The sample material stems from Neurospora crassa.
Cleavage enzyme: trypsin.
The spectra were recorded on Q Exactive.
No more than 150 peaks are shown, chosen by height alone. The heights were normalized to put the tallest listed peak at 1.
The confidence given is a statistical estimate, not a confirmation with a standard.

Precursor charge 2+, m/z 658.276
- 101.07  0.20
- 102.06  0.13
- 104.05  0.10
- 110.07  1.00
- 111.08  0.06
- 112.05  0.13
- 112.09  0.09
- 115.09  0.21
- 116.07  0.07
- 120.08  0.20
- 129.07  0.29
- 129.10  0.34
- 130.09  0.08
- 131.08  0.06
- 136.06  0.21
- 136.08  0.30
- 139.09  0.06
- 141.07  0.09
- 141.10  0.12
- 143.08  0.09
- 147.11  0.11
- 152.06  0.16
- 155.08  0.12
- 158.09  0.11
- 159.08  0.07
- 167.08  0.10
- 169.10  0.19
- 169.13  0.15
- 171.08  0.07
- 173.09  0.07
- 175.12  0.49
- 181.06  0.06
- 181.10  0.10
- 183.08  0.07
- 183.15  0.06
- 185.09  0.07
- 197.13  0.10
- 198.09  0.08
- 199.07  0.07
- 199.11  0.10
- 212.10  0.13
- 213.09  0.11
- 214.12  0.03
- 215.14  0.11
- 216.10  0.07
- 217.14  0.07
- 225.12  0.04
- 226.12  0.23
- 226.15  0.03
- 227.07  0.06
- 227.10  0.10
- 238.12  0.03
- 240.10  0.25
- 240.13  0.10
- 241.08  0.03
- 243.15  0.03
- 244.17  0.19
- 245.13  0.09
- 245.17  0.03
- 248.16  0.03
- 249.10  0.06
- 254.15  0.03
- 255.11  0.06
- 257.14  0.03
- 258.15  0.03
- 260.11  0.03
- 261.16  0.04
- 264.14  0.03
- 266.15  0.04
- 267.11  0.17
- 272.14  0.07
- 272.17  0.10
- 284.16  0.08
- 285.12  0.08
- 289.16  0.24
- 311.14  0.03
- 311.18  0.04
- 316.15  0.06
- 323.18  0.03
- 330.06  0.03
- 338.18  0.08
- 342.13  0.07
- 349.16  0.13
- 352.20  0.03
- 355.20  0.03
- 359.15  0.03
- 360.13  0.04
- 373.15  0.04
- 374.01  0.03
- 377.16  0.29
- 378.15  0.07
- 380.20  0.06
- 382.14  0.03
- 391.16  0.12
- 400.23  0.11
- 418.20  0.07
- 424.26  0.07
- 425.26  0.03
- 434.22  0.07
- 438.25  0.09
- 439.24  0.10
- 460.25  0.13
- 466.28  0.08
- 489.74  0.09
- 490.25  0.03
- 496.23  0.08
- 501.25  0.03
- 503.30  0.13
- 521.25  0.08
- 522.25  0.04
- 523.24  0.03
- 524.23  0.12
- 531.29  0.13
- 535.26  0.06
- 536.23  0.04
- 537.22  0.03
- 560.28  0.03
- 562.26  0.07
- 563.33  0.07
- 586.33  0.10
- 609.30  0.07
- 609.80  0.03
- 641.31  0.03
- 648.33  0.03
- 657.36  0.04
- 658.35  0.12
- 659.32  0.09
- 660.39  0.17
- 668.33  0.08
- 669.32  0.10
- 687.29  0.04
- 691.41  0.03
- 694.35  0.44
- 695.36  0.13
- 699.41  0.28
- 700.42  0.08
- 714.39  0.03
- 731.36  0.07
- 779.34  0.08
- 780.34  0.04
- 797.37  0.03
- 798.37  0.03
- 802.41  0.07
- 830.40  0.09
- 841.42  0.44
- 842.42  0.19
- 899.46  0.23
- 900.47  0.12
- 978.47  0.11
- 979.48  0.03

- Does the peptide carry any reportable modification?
  Yes, this peptide has acetylation on the N-terminus and phosphorylation on S1.

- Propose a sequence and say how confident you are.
  (+42.01)-S(+79.97)QHFYIENR
Confidence: secure

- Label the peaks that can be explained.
  101.07: immonium Q
102.06: immonium E
110.07: immonium H
111.08: immonium H+i
112.09: immonium R-NH3
120.08: immonium F
136.08: immonium Y
158.09: y1-NH3
175.12: y1
240.10: b2-H3PO4
257.14: y4-H2O²⁺
266.15: y4²⁺
272.14: y2-NH3
289.16: y2
377.16: b3-H3PO4
418.20: y3
489.74: y7²⁺
490.25: y7²⁺+i
524.23: b4-H3PO4
531.29: y4
609.30: p-H3PO4²⁺
609.80: p-H3PO4²⁺+i
687.29: b5-H3PO4
694.35: y5
695.36: y5+i
841.42: y6
842.42: y6+i
978.47: y7
979.48: y7+i

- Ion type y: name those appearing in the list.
  y1, y2, y3, y4, y5, y6 and y7.

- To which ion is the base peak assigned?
  Identity of m/z 110.07: immonium H - the immonium ion of histidine.

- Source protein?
  Phospho-2-dehydro-3-deoxyheptonate aldolase (aro-7, Q7SCQ0), residues 2 to 10.

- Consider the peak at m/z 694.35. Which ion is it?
  The peak at m/z 694.35 is the ion y5, which here means the last 5 residues (YIENR), charge 1+.